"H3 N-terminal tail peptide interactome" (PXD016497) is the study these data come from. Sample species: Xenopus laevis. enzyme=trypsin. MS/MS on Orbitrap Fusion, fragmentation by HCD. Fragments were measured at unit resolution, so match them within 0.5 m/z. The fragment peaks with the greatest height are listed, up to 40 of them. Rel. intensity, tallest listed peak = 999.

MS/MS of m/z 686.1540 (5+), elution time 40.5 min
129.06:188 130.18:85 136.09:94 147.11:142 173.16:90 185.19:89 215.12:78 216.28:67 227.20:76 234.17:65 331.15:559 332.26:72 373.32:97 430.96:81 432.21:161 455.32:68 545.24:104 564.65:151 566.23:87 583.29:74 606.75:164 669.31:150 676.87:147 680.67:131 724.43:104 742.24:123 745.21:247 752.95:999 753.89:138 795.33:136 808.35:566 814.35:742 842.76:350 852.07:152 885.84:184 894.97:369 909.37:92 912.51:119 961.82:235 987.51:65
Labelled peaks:
129.06: y1-H2O
136.09: Y immonium
147.11: y1
234.17: y2
331.15: y3
373.32: y7^2+ or b3
432.21: y4
455.32: b8^2+
545.24: y5
566.23: b5-NH3
583.29: b5
752.95: b19^3+
795.33: b7
814.35: b21^3+
852.07: b22^3+
894.97: b23^3+
909.37: b8
961.82: b25^3+
987.51: y9
Possible peptides:
1. TDRPLPDNIYHSRPRPEPNPSIEAELTPSK (firm)
Elemental formula: C149H236N44O49 | Theoretical neutral mass: 3425.7328 Da | Error: +0.2 ppm | Explained intensity: 58% | Cleavages seen: 12 of 29 | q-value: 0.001 | From protein: NADH dehydrogenase [ubiquinone] 1 alpha subcomplex subunit 8 (ndufa8.L, Q3B8C6) | Protein's organism: Xenopus laevis